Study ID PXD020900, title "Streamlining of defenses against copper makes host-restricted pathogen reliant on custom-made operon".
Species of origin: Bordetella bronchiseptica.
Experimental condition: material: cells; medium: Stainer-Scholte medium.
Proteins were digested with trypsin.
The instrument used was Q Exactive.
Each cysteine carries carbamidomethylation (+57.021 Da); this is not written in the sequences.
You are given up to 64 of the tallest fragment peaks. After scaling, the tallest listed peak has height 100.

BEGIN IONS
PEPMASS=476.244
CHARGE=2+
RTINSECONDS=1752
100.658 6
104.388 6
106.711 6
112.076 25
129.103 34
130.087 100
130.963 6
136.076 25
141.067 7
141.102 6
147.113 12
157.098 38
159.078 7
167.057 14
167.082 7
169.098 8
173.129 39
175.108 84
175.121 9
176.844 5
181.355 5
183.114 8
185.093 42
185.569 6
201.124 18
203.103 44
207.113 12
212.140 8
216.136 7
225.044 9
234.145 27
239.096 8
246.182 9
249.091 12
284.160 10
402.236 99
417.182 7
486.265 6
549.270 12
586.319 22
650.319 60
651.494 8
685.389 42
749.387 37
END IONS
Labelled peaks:
ion	m/z
y(1)	147.11
y(2)	234.15
y(4)	402.24
y(5)	549.27
y(6)	650.32
y(7)	749.39
b(2)	203.10
y(1)-H2O	129.10
y(1)-NH3	130.09
y(2)-H2O	216.14
y(6)-CH4SO	586.32
y(7)-CH4SO	685.39
b(2)-H2O	185.09
b(3)-H2O	284.16
a(2)	175.11
int. AS-H2O	141.07
int. PA-CO	141.10
int. AS	159.08
int. PA	169.10
int. TV-CO	173.13
int. TV-H2O	183.11
int. TV	201.12
int. TM(+15.99)	249.09
int. TM(+15.99)PA	417.18
Assignment: TTVTM(+15.99)PASK - 0.99
Chemical formula: C39H70N10O15S | Matched intensity: 77% | Bond coverage: 6 of 8 | Precursor neutral mass: 950.473 Da